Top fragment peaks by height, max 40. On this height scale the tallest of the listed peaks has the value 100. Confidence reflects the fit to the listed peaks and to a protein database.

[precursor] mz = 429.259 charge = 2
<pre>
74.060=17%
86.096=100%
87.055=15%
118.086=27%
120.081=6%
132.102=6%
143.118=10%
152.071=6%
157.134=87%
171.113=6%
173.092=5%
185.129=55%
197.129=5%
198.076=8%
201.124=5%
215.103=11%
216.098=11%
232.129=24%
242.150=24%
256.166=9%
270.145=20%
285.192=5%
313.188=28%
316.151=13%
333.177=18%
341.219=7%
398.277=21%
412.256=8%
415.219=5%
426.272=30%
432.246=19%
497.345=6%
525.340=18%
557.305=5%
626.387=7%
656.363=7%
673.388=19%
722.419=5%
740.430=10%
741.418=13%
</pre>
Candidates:
1) ALAGIVTNV, 0.99
Calculated mass: 856.5018 Da; Intensity explained: 88%; Bonds covered: 7 of 8; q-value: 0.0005; From protein: Heat shock factor 2-binding protein (HSF2BP, O75031); Protein's organism: Homo sapiens; Neutral mass: 856.503 Da; Residues whose order the peaks leave open: A1-L2
Peak assignments:
<pre>
74.060=17% Imm-T
86.096=100% Imm-L/I
87.055=15% Imm-N
118.086=27% y_1
120.081=6% unassigned
132.102=6% unassigned
143.118=10% GI-CO internal
152.071=6% unassigned
157.134=87% a_2
171.113=6% GI internal
173.092=5% unassigned
185.129=55% b_2
197.129=5% unassigned
198.076=8% unassigned
201.124=5% VT internal
215.103=11% y_2-NH3
216.098=11% TN internal
232.129=24% y_2
242.150=24% LAG internal
256.166=9% b_3
270.145=20% unassigned
285.192=5% a_4
313.188=28% b_4
316.151=13% y_3-NH3
333.177=18% y_3
341.219=7% AGIV internal
398.277=21% a_5
412.256=8% unassigned
415.219=5% y_4-NH3
426.272=30% b_5
432.246=19% y_4
497.345=6% a_6
525.340=18% b_6
557.305=5% unassigned
626.387=7% b_7
656.363=7% y_7-NH3
673.388=19% y_7
722.419=5% b_8-H2O
740.430=10% b_8
741.418=13% unassigned
</pre>

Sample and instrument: Derived from Homo sapiens. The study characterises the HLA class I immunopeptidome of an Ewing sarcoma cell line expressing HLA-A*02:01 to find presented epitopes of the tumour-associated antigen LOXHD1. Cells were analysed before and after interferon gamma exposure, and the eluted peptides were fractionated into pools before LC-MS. The sample: run type: fraction series; strain: SK-N-MC expressing HLA-A*02:01; material: cells; health: Ewing sarcoma; treatment: interferon gamma; dose: 100 IU/mL; time: 24 h; extract: HLA class I peptides (bb7.2 immunoprecipitation); fraction: 10. The spectra come from peptides that were not subjected to protease digestion. Fragment spectra were generated by HCD and measured on Orbitrap Fusion.